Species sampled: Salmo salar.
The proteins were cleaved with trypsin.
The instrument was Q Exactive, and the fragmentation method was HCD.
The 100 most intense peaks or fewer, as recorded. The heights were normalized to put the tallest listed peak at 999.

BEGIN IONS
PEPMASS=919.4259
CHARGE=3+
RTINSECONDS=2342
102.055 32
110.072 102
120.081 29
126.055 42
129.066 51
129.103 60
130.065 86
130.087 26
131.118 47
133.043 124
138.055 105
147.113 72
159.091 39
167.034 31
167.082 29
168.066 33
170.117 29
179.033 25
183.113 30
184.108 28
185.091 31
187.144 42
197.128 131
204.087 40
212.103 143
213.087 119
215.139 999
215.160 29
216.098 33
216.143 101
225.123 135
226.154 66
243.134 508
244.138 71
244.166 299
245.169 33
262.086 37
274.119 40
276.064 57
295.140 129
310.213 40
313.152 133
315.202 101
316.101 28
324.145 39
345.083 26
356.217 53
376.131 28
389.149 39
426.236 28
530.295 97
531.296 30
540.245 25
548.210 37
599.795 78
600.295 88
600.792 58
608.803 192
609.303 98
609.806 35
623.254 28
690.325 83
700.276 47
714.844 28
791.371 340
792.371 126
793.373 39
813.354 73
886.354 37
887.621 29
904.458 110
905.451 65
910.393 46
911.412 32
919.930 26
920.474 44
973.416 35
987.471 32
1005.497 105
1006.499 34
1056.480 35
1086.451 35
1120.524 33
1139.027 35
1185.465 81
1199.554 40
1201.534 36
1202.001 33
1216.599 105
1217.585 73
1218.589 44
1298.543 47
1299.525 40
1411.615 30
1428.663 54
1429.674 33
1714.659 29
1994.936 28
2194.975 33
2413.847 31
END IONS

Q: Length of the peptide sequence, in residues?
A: Length: 24 residues.

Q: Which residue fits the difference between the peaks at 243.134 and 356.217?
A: The gap equals 113.083 and corresponds to leucine or isoleucine (L/I), which has a residue mass of 113.084.

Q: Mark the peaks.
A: 147.113 y1 +K; 244.166 y2 +P; 315.202 y3 +A; 530.295 y5 +SQ; 690.325 y6 +C[+57.0215]; 791.371 y7 +T; 904.458 y8 +I; 1005.497 y9 +T; 1216.599 y11 +PN; 608.803 y11(2+); 714.844 y13(2+) +PD; 243.134 b2 +EI; 356.217 b3 +I; 129.103 y1-18; 130.087 y1-17; 226.154 y2-18; 426.236 y4-17; 599.795 y11-18(2+); 600.295 y11-17(2+); 911.412 y16-17(2+); 225.123 b2-18; 102.055 a1; 215.139 a2; 167.082 SP-18 internal; 184.108 PN-28 internal; 185.091 SP internal; 212.103 PN internal; 213.087 PD internal; 216.098 NT internal; 262.086 TC[+57.0215] internal; 274.119 WS internal; 276.064 C[+57.0215]D internal; 295.140 PNT-18 internal; 313.152 PNT internal; 324.145 HW internal; 376.131 C[+57.0215]SQ internal; 389.149 IC[+57.0215]D internal; 110.072 H immonium; 133.043 C(cam) immonium; 159.091 W immonium; 216.143 a2 isotope; 244.138 b2 isotope; 245.169 y2 isotope; 531.296 y5 isotope; 600.792 y11-17(2+) isotope; 609.303 y11(2+) isotope; 609.806 y11(2+) 2nd isotope; 792.371 y7 isotope; 793.373 y7 2nd isotope; 1006.499 y9 isotope

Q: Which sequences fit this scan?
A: EIIC[+57.0215]DSSLHWSPDPNTITC[+57.0215]SQAPK (prob. 99%)